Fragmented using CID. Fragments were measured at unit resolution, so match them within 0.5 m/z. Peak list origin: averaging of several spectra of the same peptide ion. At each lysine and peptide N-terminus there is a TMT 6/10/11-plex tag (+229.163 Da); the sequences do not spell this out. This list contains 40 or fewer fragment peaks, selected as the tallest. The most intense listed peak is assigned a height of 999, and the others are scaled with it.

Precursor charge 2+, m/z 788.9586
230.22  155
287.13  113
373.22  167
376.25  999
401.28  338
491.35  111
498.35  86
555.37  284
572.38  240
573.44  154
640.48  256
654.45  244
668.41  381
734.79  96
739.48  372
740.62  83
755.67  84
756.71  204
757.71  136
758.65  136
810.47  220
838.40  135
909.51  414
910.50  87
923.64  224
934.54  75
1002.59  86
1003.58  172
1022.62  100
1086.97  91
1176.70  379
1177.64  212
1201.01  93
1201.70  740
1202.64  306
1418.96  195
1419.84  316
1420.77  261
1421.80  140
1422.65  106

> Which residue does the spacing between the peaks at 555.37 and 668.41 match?
Difference 113.04, in line with leucine or isoleucine (L/I) (residue mass 113.08).

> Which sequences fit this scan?
GNPGIAALYDK
Confidence in the match: firm, 99%

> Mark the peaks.
376.25 -> y1, 491.35 -> y2, 654.45 -> y3, 838.40 -> y5, 909.51 -> y6, 1022.62 -> y7, 1176.70 -> y9, 287.13 -> b1, 401.28 -> b2, 498.35 -> b3, 555.37 -> b4, 668.41 -> b5, 739.48 -> b6, 810.47 -> b7, 923.64 -> b8, 1201.70 -> b10, 373.22 -> a2, 640.48 -> a5, 740.62 -> b6 isotope, 910.50 -> y6 isotope, 1177.64 -> y9 isotope, 1202.64 -> b10 isotope